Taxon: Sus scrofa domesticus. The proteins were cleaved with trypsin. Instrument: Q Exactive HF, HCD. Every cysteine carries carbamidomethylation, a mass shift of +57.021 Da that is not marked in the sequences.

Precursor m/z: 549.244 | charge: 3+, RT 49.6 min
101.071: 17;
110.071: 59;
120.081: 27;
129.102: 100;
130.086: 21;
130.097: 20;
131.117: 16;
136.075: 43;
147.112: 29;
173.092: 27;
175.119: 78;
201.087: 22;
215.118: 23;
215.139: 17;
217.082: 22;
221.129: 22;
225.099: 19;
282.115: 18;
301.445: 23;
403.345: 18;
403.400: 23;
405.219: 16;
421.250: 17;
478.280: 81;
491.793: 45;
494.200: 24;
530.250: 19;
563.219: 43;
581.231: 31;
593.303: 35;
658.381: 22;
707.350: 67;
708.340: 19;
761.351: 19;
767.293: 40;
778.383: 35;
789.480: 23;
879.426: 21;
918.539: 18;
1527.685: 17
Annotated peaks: 175.119 (y1) | 421.250 (y3) | 478.280 (y4) | 593.303 (y5) | 707.350 (y6) | 778.383 (y7) | 879.426 (y8) | 225.099 (b2) | 282.115 (b3) | 494.200 (b5) | 581.231 (b6) | 767.293 (b8) | 761.351 (y7-17) | 563.219 (b6-18) | 173.092 (int. TA) | 217.082 (int. DT) | 110.071 (immonium H) | 120.081 (immonium F)
Sequences that fit:
1. HSGPN[Deamidated]SADTANDGFVR (fairly high)
Modifications: deamidation on N5
Explained intensity: 54%
Bonds covered: 11 of 15
Measured neutral mass: 1644.710 Da